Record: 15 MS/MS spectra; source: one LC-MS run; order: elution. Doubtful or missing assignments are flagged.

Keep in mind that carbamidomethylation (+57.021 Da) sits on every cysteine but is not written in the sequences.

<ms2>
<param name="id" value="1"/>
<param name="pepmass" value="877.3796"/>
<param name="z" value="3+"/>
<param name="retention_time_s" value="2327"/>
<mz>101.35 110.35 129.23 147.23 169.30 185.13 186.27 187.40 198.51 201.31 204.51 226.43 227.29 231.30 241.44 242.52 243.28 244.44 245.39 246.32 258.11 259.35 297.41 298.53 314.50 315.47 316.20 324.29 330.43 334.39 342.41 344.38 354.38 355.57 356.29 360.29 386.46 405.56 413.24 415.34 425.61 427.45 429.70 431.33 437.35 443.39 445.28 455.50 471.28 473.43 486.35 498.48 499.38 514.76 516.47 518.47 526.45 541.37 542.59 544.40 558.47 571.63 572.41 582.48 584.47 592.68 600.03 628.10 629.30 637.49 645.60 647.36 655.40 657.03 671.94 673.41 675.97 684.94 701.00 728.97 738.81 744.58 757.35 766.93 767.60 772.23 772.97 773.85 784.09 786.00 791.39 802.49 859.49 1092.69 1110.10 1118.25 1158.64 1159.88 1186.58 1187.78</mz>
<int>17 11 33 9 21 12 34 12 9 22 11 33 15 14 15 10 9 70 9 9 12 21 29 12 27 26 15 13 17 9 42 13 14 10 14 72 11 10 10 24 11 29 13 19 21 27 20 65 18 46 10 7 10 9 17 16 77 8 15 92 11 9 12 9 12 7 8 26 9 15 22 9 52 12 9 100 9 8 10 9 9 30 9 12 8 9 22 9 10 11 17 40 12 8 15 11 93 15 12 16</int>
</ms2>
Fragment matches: 147.23 y1 +K | 244.44 y2 +P | 558.47 y5 +EGQ | 744.58 y7 +GE | 859.49 y8 +D | 628.10 y11(2+) +HEE | 129.23 y1-H2O | 226.43 y2-H2O | 354.38 y3-H2O | 169.30 b2-H2O | 297.41 b3-H2O | 110.35 immonium H
Rank 1: EGQPEEDGKEYLHEEDGEEGQPK selected as M+1 (80%); or EGQ[+0.9840]PEEDGKEYLHEEDGEEGQPK (5%)
Neutral mass: 2629.117 Da (M+1 peak)

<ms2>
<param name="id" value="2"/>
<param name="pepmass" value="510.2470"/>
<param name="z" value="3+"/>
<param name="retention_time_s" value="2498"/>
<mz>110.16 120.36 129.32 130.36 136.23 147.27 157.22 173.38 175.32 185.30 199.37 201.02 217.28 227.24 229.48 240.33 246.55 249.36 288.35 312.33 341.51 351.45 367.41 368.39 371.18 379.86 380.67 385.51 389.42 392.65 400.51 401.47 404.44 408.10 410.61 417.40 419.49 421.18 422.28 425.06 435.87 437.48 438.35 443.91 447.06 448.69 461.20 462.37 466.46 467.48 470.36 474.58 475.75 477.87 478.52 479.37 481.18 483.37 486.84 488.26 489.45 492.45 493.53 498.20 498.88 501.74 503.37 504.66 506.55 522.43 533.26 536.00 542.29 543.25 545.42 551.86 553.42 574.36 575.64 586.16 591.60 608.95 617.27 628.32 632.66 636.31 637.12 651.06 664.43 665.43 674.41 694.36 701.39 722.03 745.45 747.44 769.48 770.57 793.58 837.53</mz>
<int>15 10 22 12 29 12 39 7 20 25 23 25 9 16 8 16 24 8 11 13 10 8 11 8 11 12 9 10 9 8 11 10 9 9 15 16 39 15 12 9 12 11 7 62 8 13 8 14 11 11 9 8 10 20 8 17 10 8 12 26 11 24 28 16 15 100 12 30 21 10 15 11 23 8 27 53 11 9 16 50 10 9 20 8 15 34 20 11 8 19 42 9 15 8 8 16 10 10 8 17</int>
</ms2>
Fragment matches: none made
Rank 1: unassigned
Neutral mass: 1527.719 Da

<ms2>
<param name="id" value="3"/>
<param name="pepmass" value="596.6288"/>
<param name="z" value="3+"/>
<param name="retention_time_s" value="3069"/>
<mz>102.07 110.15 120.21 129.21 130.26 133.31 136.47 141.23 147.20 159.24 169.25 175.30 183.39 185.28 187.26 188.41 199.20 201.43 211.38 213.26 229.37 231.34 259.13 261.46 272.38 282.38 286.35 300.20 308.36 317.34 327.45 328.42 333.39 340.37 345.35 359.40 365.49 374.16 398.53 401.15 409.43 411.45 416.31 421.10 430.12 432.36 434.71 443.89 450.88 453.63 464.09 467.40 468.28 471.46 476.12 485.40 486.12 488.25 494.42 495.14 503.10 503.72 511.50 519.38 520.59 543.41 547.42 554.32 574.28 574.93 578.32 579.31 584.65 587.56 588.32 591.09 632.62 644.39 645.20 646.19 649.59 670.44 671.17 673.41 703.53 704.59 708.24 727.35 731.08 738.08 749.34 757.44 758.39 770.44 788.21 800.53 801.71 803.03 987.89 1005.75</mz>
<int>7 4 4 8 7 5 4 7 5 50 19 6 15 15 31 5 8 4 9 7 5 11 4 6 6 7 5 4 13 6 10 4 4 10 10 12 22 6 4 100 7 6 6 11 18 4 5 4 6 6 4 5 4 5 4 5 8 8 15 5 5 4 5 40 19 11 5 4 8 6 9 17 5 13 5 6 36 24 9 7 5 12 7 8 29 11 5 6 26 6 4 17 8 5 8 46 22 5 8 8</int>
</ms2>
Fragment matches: 175.30 y1 +R | 359.40 y3 +AL | 519.38 y4 +C | 632.62 y5 +I | 703.53 y6 +A | 800.53 y7 +P | 401.15 y7(2+) | 129.21 b2 +AG | 644.39 b6 | 757.44 b7 +I | 430.12 b8(2+) +T | 494.42 b9(2+) +E | 578.32 b11(2+) +PA | 645.20 b6 13C | 704.59 y6 13C | 758.39 b7 13C | 801.71 y7 13C
Rank 1: AGDREDITEPAICALR selected as M+1 (90%)
Modifications: only the fixed ones | Calculated monoisotopic mass: 1785.8679 Da | Explained intensity: 38% | Bonds covered: 10 of 15 | Neutral mass: 1786.865 Da (M+1 peak)

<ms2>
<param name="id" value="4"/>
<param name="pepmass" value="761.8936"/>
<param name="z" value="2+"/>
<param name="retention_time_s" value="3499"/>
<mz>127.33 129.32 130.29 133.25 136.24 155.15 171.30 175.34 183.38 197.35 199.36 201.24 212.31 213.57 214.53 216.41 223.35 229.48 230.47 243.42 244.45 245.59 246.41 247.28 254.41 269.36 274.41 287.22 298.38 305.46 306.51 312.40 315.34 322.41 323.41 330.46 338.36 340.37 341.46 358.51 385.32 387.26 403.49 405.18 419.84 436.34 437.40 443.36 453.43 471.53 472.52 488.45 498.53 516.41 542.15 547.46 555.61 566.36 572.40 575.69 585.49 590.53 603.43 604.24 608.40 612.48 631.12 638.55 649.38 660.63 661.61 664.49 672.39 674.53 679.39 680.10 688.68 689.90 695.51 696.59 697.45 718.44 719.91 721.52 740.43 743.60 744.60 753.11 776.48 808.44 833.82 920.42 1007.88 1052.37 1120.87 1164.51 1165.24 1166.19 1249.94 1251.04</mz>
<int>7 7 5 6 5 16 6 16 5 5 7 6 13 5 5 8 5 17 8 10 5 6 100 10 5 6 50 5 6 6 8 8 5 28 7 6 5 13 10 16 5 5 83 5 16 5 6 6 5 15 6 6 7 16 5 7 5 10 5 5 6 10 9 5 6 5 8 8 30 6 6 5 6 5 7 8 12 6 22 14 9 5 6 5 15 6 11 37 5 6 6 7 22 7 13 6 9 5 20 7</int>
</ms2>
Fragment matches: 175.34 y1 +R | 306.51 y2 +M | 590.53 y4 +K[+43.0058]L | 833.82 y7 +GSV | 1007.88 y9 +SS | 1120.87 y10 +L | 1249.94 y11 +E | 274.41 b2 +CI | 403.49 b3 +E | 516.41 b4 +L | 603.43 b5 +S | 385.32 b3-H2O | 498.53 b4-H2O | 585.49 b5-H2O | 133.25 a1 | 246.41 a2 | 488.45 a4 | 753.11 prec-H2O(2+) | 1251.04 y11 13C
Rank 1: CIELSSGSVK[+43.0058]LMR (85%)
Modifications: carbamylation on K10 | Calculated monoisotopic mass: 1521.7643 Da | Explained intensity: 39% | Bonds covered: 8 of 12 | Neutral mass: 1521.773 Da

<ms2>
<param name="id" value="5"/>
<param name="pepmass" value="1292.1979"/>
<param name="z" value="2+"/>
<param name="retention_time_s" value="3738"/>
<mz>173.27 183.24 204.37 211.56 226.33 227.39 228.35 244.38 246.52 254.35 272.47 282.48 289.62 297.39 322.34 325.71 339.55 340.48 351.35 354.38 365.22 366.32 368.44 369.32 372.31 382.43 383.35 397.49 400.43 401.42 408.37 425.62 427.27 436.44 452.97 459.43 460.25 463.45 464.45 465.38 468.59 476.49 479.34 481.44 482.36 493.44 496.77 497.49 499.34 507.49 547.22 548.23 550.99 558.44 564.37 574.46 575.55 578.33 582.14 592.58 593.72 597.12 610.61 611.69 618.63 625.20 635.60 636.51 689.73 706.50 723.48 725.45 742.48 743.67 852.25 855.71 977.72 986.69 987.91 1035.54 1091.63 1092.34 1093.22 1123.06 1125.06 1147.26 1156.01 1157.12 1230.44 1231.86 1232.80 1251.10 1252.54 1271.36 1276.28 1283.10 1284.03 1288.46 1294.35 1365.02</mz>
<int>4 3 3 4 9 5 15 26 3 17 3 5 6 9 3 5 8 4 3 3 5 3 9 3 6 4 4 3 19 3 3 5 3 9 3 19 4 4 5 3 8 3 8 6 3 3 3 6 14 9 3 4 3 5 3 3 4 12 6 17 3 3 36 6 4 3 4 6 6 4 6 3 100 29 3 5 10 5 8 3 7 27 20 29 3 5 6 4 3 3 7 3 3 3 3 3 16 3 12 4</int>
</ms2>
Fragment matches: 459.43 y4 | 558.44 y5 +V | 742.48 y7 +PS | 855.71 y8 +L | 1365.02 y13 | 1092.34 y22(2+) | 173.27 b2 +AT | 272.47 b3 +V | 400.43 b4 +Q | 497.49 b5 +P | 610.61 b6 +L | 977.72 b10 | 226.33 y2-H2O | 354.38 y3-H2O | 254.35 b3-H2O | 382.43 b4-H2O | 592.58 b6-H2O | 244.38 y2 or a3 | 401.42 b4 13C | 460.25 y4 13C | 593.72 b6-H2O 13C | 611.69 b6 13C | 743.67 y7 13C
Rank 1: ATVQPLPQAAGPSNQPGLLPSVSQPK selected as M+1 (85%)
Modifications: none | Calculated monoisotopic mass: 2581.3864 Da | Explained intensity: 46% | Bonds covered: 11 of 25 | Neutral mass: 2582.381 Da (M+1 peak)

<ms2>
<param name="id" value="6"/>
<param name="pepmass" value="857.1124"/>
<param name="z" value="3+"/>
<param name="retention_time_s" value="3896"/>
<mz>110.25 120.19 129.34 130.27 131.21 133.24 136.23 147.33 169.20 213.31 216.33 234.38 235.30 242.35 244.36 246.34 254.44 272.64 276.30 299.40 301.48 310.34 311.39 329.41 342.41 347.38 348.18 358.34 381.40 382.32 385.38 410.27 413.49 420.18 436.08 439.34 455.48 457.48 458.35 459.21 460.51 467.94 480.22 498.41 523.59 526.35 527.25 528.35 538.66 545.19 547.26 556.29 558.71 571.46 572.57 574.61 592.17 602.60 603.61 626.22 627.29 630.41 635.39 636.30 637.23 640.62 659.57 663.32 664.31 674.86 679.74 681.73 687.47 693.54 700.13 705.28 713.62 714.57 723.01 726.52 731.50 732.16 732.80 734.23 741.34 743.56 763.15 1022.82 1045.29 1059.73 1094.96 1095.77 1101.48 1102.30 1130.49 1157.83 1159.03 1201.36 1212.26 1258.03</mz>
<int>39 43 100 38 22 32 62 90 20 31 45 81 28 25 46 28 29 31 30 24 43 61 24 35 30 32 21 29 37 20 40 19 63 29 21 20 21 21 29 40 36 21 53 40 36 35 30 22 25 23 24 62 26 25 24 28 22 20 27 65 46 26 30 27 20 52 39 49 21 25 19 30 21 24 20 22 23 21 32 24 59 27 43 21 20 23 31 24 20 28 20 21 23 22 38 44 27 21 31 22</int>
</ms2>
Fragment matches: none made
Rank 1: no peptide assigned
Neutral mass: 2568.315 Da

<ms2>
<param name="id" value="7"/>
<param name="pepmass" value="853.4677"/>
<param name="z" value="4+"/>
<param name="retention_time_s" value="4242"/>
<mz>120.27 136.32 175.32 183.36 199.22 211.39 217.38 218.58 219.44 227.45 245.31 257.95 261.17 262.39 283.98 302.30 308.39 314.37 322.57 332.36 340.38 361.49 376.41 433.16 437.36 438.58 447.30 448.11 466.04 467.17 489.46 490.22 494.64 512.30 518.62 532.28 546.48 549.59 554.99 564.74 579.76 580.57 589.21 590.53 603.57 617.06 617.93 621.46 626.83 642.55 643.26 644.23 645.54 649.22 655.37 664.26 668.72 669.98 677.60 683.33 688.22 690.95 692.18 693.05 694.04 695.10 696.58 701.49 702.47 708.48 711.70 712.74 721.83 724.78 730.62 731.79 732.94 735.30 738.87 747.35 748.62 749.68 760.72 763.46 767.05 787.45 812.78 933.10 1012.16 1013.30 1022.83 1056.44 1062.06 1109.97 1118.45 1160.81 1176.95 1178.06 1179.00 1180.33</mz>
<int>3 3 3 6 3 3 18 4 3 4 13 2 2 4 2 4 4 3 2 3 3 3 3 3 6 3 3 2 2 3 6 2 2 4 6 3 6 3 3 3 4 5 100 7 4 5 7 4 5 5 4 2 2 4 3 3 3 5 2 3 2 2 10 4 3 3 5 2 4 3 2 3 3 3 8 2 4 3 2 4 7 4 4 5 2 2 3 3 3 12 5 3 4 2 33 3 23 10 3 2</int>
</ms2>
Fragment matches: 175.32 y1 +R | 262.39 y2 +S | 361.49 y3 +V | 489.46 y4 +Q | 730.62 y6 +LQ | 1176.95 y10 | 589.21 y10(2+) | 549.59 b5 | 1013.30 b19(2+) | 1118.45 b21(2+) +PI | 245.31 y2-NH3 or y4(2+) | 120.27 immonium F | 731.79 y6 13C | 1178.06 y10 13C
Rank 1: KLPPLPSLTSQ[+0.9840]PHQVLASEPIPFSDLQQVSR (15%); or KLPPLPSLTSQPHQ[+0.9840]VLASEPIPFSDLQQVSR (10%); or KLPPLPSLTSQPHQVLASEPIPFSDLQQVSR selected as M+1 (10%)
Neutral mass: 3409.842 Da

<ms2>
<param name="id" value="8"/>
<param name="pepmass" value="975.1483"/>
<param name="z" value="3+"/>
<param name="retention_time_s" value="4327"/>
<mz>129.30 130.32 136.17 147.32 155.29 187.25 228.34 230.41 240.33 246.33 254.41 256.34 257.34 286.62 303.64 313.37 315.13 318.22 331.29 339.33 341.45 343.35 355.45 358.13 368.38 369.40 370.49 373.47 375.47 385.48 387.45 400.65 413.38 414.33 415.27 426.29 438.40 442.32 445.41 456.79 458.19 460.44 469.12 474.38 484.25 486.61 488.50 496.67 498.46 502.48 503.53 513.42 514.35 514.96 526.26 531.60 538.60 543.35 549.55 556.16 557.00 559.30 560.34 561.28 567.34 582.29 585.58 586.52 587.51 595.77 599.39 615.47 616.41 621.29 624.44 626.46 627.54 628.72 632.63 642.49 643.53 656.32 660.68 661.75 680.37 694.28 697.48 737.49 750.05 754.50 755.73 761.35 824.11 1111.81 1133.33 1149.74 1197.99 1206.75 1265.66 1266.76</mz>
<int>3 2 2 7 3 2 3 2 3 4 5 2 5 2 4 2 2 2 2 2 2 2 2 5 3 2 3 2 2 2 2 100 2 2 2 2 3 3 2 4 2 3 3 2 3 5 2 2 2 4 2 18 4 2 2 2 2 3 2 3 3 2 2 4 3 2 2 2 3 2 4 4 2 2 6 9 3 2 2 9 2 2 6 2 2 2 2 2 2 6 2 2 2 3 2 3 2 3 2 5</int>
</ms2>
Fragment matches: 400.65 y4 | 513.42 y5 +L | 626.46 y6 +L | 754.50 y7 +Q | 1111.81 y10 +TQQ | 460.44 b5 | 561.28 b6 +T | 660.68 b7 +V | 129.30 y1-H2O | 228.34 y2-H2O | 313.37 b4-H2O | 642.49 b7-H2O | 136.17 immonium Y | 514.35 y5 13C | 627.54 y6 13C | 643.53 b7-H2O 13C | 661.75 b7 13C
Rank 1: SSVGETVYGGSDELSDDITQQQLLPGVK selected as M+1 (90%)
Modifications: none | Calculated monoisotopic mass: 2921.4142 Da | Explained intensity: 46% | Bonds covered: 8 of 27 | Neutral mass: 2922.423 Da (M+1 peak)

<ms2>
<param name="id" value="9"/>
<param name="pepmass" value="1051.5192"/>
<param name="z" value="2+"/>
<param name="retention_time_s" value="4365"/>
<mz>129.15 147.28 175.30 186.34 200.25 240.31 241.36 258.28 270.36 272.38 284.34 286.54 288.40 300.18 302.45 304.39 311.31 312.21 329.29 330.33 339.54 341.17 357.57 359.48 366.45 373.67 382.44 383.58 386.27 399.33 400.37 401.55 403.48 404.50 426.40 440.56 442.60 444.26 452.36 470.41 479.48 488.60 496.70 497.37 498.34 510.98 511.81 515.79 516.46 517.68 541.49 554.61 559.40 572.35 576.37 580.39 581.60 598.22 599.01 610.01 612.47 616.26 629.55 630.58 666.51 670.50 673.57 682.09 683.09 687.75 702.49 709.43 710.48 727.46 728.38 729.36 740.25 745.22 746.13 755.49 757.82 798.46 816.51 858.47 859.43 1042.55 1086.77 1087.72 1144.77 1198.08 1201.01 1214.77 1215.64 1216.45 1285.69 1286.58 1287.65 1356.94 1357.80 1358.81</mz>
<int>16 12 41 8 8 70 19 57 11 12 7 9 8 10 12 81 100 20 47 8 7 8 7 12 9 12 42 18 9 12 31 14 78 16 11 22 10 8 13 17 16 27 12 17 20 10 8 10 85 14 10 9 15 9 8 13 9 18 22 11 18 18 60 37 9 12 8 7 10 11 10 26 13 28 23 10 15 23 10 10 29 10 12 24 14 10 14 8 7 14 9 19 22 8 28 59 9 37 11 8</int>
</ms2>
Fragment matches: 175.30 y1 +R | 304.39 y2 +E | 403.48 y3 +V | 516.46 y4 +L | 629.55 y5 +L | 1086.77 y9 | 1214.77 y10 +Q | 1356.94 y12 +AA | 258.28 b2 +EQ | 329.29 b3 +A | 400.37 b4 +A | 816.51 b8 | 1144.77 b11 +AQE | 240.31 b2-H2O | 311.31 b3-H2O | 497.37 b5-H2O | 498.34 b5-NH3 | 727.46 b7-H2O | 798.46 b8-H2O | 404.50 y3 13C | 1087.72 y9 13C | 1357.80 y12 13C
Rank 1: EQAADTEAAQEVTQLLVER selected as M+1 (70%); or EQAADTEAAQ[+0.9840]EVTQLLVER (15%)
Neutral mass: 2101.024 Da (M+1 peak)

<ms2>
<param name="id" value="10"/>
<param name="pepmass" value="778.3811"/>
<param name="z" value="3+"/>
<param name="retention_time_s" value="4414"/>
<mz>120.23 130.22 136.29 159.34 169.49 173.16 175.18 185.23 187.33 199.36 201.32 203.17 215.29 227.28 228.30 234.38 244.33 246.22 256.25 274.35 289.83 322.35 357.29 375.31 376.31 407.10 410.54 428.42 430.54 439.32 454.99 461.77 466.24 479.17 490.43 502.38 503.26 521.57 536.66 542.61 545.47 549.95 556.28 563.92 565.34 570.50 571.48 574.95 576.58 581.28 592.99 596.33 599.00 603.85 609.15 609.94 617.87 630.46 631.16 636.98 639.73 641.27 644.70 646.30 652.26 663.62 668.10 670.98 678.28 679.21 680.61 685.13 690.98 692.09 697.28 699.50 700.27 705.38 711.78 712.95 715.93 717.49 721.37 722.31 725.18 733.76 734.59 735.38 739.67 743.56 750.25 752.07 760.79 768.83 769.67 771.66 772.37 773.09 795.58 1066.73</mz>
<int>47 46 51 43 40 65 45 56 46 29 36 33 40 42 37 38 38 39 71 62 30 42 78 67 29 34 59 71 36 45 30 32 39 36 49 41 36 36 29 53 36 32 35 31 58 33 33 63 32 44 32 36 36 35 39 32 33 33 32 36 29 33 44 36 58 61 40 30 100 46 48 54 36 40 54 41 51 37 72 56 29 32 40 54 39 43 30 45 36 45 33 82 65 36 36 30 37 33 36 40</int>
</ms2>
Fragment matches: 175.18 y1 +R | 502.38 y4 +LLT | 599.00 y11(2+) | 203.17 b2 +DS | 772.37 prec-H2O(3+) | 120.23 immonium F
Rank 1: DSATAQAWFSAIHSNAGDLLTR selected as M+1 (60%); or DSATAQAWFSAIHSN[+0.9840]AGDLLTR (20%)
Neutral mass: 2332.121 Da (M+1 peak)

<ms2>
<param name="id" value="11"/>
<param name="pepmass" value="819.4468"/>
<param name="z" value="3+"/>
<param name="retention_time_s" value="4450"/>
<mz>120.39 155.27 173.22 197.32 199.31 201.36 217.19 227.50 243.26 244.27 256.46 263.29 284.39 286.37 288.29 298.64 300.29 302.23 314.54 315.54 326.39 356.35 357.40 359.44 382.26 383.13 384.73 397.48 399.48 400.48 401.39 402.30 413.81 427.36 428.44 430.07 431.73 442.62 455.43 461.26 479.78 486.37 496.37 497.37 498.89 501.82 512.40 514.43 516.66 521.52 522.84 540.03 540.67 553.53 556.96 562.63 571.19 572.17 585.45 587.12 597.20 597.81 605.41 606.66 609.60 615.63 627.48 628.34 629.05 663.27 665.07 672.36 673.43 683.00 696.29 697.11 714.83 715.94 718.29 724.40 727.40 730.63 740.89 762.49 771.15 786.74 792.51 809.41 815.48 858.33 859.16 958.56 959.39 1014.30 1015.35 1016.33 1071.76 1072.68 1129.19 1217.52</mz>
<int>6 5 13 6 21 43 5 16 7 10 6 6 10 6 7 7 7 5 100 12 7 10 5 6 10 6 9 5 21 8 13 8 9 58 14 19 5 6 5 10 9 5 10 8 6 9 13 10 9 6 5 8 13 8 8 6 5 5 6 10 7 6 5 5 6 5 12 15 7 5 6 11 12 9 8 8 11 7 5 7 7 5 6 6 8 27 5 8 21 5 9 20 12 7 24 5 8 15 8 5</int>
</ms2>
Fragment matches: 244.27 y2 +PK | 401.39 y3 +R[+0.9840] | 615.63 y5 +LT | 762.49 y6 +F | 958.56 y8 +VP | 815.48 y14(2+) | 427.36 b4 | 627.48 b6 +IS | 173.22 a2 | 286.37 a3 | 399.48 a4 | 201.36 b2 or y3(2+) | 314.54 b3 or b6(2+) | 428.44 b4 13C
Rank 1: AELLISTVGPEECVVPFLTR[+0.9840]PK (70%)
Neutral mass: 2455.319 Da

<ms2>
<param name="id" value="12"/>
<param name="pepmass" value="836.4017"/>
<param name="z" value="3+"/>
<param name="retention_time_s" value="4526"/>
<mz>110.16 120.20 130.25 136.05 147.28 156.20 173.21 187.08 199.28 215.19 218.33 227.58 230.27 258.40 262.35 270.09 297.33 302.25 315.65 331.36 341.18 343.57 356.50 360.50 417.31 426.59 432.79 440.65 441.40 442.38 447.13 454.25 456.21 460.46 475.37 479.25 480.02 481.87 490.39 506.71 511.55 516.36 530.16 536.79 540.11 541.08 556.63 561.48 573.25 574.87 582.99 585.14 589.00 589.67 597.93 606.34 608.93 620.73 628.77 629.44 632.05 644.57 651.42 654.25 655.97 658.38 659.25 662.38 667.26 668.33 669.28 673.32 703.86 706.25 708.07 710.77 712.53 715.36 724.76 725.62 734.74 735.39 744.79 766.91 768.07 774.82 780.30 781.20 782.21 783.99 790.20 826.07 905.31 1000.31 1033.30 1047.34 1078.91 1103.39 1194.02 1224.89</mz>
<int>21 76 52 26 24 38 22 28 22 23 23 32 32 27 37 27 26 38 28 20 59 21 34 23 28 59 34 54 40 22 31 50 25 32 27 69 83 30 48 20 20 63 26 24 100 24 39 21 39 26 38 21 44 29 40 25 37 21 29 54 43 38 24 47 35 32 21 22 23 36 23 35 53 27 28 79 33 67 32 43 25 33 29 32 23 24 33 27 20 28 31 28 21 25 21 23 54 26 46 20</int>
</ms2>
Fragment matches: 147.28 y1 +K | 218.33 y2 +A | 331.36 y3 +L | 460.46 y4 +E | 644.57 y6 +SP | 673.32 y13(2+) | 668.33 b12(2+) | 724.76 b13(2+) +L | 667.26 b6-H2O
Rank 1: KMQVPTAEEM[+15.9949]SSLTPESSPELAK selected as M+1 (25%); or KM[+15.9949]QVPTAEEMSSLTPESSPELAK selected as M+1 (20%); or KMQ[+0.9840]VPTAEEM[+15.9949]SSLTPESSPELAK (15%)
Neutral mass: 2506.183 Da (M+1 peak)

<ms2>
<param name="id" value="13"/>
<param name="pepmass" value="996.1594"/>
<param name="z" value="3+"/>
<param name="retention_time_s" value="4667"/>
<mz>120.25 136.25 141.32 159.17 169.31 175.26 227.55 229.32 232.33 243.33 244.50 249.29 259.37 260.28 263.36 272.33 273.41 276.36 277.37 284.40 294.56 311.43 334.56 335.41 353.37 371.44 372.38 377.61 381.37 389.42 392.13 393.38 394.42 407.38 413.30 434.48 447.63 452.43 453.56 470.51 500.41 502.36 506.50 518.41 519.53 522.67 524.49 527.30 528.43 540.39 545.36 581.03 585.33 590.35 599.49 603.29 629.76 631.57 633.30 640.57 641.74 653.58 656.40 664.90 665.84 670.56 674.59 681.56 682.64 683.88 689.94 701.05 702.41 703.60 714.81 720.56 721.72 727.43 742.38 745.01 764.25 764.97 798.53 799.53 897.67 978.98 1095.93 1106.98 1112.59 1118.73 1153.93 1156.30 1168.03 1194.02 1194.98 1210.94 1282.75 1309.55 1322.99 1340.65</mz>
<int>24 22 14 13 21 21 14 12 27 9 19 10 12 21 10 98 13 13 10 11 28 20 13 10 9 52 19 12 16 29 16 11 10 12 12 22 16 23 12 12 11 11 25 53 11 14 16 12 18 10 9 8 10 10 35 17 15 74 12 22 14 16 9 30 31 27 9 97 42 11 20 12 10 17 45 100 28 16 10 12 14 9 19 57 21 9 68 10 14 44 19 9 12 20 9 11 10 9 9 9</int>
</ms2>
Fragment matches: 175.26 y1 +R | 272.33 y2 +P | 371.44 y3 +V | 470.51 y4 +V | 681.56 y6 +PN | 633.30 b6 | 714.81 b13(2+) | 1153.93 b20(2+) | 353.37 y3-H2O | 452.43 y4-H2O | 136.25 immonium Y | 372.38 y3 13C | 682.64 y6 13C
Rank 1: AVYLGELSHDQ[+0.9840]DVVEYIMNQPNVVPR (40%); or AVYLGELSHDQDVVEYIMNQPNVVPR selected as M+1 (20%); or AVYLGELSHDQDVVEYIMNQPN[+0.9840]VVPR (15%)
Neutral mass: 2985.456 Da

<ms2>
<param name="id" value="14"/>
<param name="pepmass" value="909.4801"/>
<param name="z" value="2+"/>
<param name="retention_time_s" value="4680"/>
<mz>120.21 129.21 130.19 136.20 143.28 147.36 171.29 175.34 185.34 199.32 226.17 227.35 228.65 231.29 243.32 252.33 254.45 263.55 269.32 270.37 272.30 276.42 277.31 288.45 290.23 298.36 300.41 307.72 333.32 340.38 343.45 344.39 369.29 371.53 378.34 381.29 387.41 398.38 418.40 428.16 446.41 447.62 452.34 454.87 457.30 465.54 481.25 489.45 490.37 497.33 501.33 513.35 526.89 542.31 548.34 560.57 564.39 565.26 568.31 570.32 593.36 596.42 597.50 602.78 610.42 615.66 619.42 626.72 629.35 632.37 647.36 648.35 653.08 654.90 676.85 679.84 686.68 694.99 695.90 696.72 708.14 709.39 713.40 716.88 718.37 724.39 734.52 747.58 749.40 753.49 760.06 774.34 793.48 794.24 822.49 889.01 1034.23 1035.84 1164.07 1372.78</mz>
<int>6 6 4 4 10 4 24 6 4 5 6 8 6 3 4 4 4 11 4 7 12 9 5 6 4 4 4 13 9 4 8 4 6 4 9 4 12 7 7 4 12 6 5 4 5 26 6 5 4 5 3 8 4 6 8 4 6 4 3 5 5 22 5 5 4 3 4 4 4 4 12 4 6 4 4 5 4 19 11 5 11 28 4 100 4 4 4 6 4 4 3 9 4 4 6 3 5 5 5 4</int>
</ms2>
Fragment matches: 147.36 y1 +K | 378.34 y3 +AC | 465.54 y4 +S | 596.42 y5 +M | 709.39 y6 +L | 822.49 y7 +L | 716.88 y12(2+) | 774.34 y13(2+) +D | 171.29 b2 +VA | 272.30 b3 +T | 387.41 b4 +D | 129.21 y1-H2O | 290.23 y2-NH3 | 369.29 b4-H2O | 143.28 a2 | 597.50 y5 13C
Rank 1: VATDPK[+43.0058]EVLLLMSACK (90%)
Modifications: carbamylation on K6 | Calculated monoisotopic mass: 1816.9427 Da | Explained intensity: 38% | Bonds covered: 9 of 15 | Neutral mass: 1816.946 Da

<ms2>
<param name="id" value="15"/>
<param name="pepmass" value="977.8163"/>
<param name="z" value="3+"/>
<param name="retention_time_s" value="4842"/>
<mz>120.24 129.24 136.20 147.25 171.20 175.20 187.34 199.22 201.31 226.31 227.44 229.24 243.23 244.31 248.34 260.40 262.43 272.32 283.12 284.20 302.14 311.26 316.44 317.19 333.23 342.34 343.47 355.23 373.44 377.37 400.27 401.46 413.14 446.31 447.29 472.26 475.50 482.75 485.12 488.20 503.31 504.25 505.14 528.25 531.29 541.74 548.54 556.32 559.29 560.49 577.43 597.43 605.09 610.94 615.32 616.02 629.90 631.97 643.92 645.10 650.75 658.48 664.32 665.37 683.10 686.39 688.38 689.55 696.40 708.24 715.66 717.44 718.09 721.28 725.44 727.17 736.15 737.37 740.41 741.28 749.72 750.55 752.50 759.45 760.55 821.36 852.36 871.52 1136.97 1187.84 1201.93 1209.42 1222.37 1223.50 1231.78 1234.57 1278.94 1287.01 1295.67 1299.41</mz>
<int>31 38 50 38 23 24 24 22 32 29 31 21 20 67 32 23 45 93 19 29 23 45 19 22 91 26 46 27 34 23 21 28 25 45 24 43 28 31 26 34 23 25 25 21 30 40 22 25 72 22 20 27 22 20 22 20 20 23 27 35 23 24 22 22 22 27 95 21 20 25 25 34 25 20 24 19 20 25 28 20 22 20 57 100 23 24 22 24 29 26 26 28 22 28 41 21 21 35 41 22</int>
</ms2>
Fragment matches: 147.25 y1 +K | 262.43 y2 +D | 333.23 y3 +A | 446.31 y4 +I | 559.29 y5 +I | 688.38 y6 +E | 759.45 y7 +A | 717.44 y13(2+) | 645.10 y17(3+) | 272.32 b3 +GDV | 472.26 b5 +AE | 129.24 y1-H2O | 244.31 a3 | 852.36 b16(2+) or b9-H2O | 120.24 immonium F | 689.55 y6 13C | 760.55 y7 13C
Rank 1: GDVAEGDLIEHFSQFGAVEK[+43.0058]AEIIADK (85%)
Modifications: carbamylation on K20 | Calculated monoisotopic mass: 2930.4298 Da | Explained intensity: 29% | Bonds covered: 11 of 26 | Neutral mass: 2930.427 Da

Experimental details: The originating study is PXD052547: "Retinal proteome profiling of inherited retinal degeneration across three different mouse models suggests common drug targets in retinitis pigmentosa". Sample: Mus musculus. The study profiles the retinal proteome of three inherited retinal degeneration mouse models (rd10, RhoP23H/WT and Rpe65 knockout) against age- and sex-matched wild-type mice to find shared disease pathways and drug targets in retinitis pigmentosa. Cohorts were raised at two institutions and measured in three facilities with data-dependent or data-independent acquisition. The runs here are P23H heterozygous retinas from one data-dependent acquisition cohort. Sample conditions: material: retina; genotype: RhoP23H/WT heterozygous; health: retinitis pigmentosa model (autosomal dominant). Cleavage enzyme: trypsin. Recorded with HCD fragmentation (instrument: Orbitrap Fusion Lumos). Fragment m/z values are accurate only to about 0.5.